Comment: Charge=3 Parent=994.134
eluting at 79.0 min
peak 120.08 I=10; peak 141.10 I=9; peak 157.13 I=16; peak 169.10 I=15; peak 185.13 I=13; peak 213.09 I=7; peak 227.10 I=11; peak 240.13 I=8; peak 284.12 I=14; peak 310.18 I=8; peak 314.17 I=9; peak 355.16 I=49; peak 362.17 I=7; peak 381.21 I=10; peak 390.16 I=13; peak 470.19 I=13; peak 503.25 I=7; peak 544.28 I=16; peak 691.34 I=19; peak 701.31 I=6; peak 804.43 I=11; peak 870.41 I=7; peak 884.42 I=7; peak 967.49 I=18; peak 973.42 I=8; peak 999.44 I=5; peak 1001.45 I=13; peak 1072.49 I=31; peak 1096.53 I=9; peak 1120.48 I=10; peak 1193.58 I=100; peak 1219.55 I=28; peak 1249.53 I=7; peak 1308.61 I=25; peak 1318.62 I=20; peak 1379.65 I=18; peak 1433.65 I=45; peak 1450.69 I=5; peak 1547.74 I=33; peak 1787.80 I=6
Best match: ALEFNGTHMAFVDPAADPEYIFYAYK (confident)
Formula: C141H194N30O40S | Theoretical neutral mass: 2979.3789 Da | Intensity explained: 92% | Backbone bonds with an ion: 19 of 25 | Protein's organism: Staphylococcus aureus | Order not shown by the fragments: A1-L2, F4-H8, Y25-K26
Assignments:
peak 120.08 I=10 = Imm-F; peak 141.10 I=9 = int. PA-28; peak 157.13 I=16 = a2; peak 169.10 I=15 = int. PA; peak 185.13 I=13 = b2; peak 213.09 I=7 = int. DP; peak 227.10 I=11 = int. PE; peak 240.13 I=8 = int. PAA; peak 284.12 I=14 = int. DPA; peak 310.18 I=8 = y2; peak 314.17 I=9 = b3; peak 355.16 I=49 = int. DPAA; peak 362.17 I=7 = int. FVD; peak 381.21 I=10 = y3; peak 390.16 I=13 = int. PEY; peak 470.19 I=13 = none; peak 503.25 I=7 = int. PEYI; peak 544.28 I=16 = y4; peak 691.34 I=19 = y5; peak 701.31 I=6 = none; peak 804.43 I=11 = y6; peak 870.41 I=7 = b8; peak 884.42 I=7 = none; peak 967.49 I=18 = y7; peak 973.42 I=8 = none; peak 999.44 I=5 = none; peak 1001.45 I=13 = b9; peak 1072.49 I=31 = b10; peak 1096.53 I=9 = y8; peak 1120.48 I=10 = none; peak 1193.58 I=100 = y9; peak 1219.55 I=28 = b11; peak 1249.53 I=7 = none; peak 1308.61 I=25 = y10; peak 1318.62 I=20 = b12; peak 1379.65 I=18 = y11; peak 1433.65 I=45 = b13; peak 1450.69 I=5 = y12; peak 1547.74 I=33 = y13; peak 1787.80 I=6 = b17

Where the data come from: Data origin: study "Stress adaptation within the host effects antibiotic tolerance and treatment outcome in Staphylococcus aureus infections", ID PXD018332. The sample analysed here came from Staphylococcus aureus. Digestion: trypsin. Run on Q Exactive.